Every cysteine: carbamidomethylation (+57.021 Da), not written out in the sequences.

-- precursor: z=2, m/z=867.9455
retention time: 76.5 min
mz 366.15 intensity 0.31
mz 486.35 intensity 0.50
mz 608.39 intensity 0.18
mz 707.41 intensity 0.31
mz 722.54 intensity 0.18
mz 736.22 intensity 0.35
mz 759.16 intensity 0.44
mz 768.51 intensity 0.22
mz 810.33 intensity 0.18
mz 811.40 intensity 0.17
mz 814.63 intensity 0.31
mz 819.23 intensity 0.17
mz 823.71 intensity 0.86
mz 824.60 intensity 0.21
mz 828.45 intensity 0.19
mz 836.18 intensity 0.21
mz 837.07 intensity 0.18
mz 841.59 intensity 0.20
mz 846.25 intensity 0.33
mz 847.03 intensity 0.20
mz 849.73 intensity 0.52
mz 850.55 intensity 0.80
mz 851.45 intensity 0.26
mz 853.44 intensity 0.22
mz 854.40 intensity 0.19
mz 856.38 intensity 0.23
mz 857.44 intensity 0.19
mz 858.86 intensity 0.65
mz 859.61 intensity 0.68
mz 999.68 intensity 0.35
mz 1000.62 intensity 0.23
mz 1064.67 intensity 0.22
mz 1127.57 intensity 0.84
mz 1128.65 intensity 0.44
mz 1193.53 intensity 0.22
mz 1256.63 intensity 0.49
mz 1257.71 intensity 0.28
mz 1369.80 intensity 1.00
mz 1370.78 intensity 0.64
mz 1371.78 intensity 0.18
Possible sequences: {"IDSILESKIQEIM[+15.9949]EA": "99%"}
Elemental formula: C74H127N17O28S
Calculated mass: 1733.8757 Da
Precursor error: +0.4 ppm
Backbone bonds with an ion: 9 of 14
Precursor neutral mass: 1733.876 Da
Residues the ladder does not order: I1-L5, S7-K8
Labelled peaks: {"366.15": "y3", "608.39": "y5", "736.22": "y6", "759.16": "b13++", "823.71": "b14++", "849.73": "y7", "858.86": "prec-H2O++", "999.68": "b9", "1000.62": "b9 isotope", "1064.67": "y9", "1127.57": "b10", "1128.65": "b10 isotope", "1193.53": "y10", "1256.63": "b11", "1257.71": "b11 isotope", "1369.80": "b12", "1370.78": "b12 isotope"}

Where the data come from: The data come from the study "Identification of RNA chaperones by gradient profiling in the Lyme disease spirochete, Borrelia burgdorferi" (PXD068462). Sample: Borreliella burgdorferi. Gradient profiling of Borrelia burgdorferi lysate on a glycerol gradient to find RNA-binding proteins that co-sediment with small RNAs and nascent mRNAs. Proteins in each gradient fraction of one lysate were identified by label-free LC-MS/MS; candidate proteins were then tested for RNA chaperone activity in vitro. Cell lysate separated on 10-40% glycerol gradient into 20 fractions; filter-aided SDS/urea digestion with trypsin, C18 desalting; nanoAcquity BEH C18 nanoLC, LTQ Orbitrap Velos, top-10 data-dependent CID, label-free. Recorded for this sample: run type: fraction series; strain: B31-5A4; material: cell lysate; medium: BSK-II medium; extract: glycerol gradient 10-40% fraction; fraction: fraction 1. Protein digestion was performed with trypsin. The instrument in this experiment was LTQ Orbitrap Velos; ions were fragmented by CID. Fragment tolerance: 0.5 m/z.